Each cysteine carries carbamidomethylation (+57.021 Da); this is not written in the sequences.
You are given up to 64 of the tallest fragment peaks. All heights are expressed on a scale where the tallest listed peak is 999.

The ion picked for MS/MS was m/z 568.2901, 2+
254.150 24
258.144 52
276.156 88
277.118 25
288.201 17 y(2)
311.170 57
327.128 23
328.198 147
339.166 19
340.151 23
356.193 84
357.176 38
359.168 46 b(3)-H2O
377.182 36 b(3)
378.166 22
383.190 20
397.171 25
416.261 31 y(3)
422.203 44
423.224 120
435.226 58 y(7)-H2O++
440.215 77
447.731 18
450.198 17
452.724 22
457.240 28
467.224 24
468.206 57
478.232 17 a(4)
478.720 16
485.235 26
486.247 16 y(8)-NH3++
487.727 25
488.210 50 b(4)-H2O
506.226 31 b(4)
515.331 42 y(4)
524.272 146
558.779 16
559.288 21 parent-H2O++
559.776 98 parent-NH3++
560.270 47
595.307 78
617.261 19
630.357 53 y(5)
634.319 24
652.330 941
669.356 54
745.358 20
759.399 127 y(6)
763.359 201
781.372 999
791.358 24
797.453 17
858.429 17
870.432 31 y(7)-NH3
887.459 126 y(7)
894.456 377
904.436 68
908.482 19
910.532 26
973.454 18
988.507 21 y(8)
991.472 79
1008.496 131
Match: FTQEDVQIR
Match confidence: near certain
Next best: none
Modified residues: none
Calculated monoisotopic mass: 1134.5669 Da
Error: -1.1 ppm
Explained intensity: 16%
Backbone bonds with an ion: 7 of 8
Protein: Biotin carboxylase (accC, Q1D0B9)
Species: Myxococcus xanthus
Residues the ladder does not order: I8-R9
Likely co-fragmented peptide: GANLEGATFEK (2+), giving y(2) (276.156), b(4) (356.193), y(3) (423.224), b(5) (485.235), y(4) (524.272), y(5) (595.307), y(6) (652.330), y(7) (781.372), y(8) (894.456), y(9) (1008.496)

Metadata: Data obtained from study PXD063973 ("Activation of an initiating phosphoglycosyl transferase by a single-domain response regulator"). The sample was taken from Myxococcus xanthus DK 1622. Sample conditions: strain: DK1622 background; material: cells. The enzyme used for digestion was trypsin. Fragmentation: HCD; instrument: Orbitrap Exploris 480.